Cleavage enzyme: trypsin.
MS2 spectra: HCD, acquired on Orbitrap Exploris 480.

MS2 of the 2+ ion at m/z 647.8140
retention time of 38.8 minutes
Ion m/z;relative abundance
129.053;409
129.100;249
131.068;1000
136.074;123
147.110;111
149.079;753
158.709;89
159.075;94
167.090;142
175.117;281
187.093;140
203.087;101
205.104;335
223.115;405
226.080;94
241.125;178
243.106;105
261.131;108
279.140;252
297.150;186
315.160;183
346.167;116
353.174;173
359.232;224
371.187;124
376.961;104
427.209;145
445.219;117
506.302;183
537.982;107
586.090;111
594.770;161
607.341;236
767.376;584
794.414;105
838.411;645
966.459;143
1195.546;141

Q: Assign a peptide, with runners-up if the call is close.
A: VDNQAC[Carbamidomethyl]TFLAR
Certainty: 0.99

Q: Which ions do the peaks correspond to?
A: y1 (175.117); y3 (359.232); y4 (506.302); y6 (767.376); y7 (838.411); y10 (1195.546)

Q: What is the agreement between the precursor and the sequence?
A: The error is -0.1 ppm, given a calculated m/z of 647.8141.

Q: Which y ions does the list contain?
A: y1, y3, y4, y6, y7 and y10.